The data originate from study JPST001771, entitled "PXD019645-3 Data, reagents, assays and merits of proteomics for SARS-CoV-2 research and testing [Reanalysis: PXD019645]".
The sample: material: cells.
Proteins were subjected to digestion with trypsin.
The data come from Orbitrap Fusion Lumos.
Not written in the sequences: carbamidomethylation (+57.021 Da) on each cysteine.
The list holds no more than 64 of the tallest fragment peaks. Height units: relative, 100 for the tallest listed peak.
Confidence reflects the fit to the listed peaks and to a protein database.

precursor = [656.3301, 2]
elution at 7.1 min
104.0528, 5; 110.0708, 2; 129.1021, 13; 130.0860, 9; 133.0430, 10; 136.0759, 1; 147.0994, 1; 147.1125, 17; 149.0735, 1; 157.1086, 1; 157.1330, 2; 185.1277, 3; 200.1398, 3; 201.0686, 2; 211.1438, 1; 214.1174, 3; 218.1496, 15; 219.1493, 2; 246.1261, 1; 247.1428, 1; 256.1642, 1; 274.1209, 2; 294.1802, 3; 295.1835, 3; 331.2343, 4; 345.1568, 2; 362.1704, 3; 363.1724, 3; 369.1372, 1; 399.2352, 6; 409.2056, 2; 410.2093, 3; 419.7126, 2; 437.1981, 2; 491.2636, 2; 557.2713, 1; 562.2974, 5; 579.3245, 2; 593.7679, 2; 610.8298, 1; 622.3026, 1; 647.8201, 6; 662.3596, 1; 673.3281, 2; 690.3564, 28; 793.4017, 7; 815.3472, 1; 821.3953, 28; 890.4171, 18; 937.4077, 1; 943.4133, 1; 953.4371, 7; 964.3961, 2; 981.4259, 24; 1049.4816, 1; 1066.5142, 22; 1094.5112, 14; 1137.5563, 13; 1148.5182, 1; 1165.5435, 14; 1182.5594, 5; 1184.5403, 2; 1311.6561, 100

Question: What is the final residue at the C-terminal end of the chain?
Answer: Lysine [K].

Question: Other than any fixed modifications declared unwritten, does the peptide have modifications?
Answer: No, nothing to report.

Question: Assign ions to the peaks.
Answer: Imm-M = 104.0528, y1-H2O = 129.1021, y1-NH3 = 130.0860, Imm-C(cam) = 133.0430, Imm-Y = 136.0759, y1 = 147.1125, int. LA-CO = 157.1330, int. LA = 185.1277, y2-H2O = 200.1398, y2 = 218.1496, int. CL-CO = 246.1261, int. CL = 274.1209, y3 = 331.2343, int. CLA = 345.1568, b3 = 399.2352, y4 = 491.2636, b4 = 562.2974, y5 = 622.3026, prec-NH3++ = 647.8201, a5 = 662.3596, b5-NH3 = 673.3281, b5 = 690.3564, a6 = 793.4017, b6 = 821.3953, a7 = 953.4371, b7-NH3 = 964.3961, b7 = 981.4259, a8 = 1066.5142, b8 = 1094.5112, a9 = 1137.5563, b9-NH3 = 1148.5182, b9 = 1165.5435, prec = 1311.6561

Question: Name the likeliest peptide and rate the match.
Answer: RLEYQMCLAK (99%)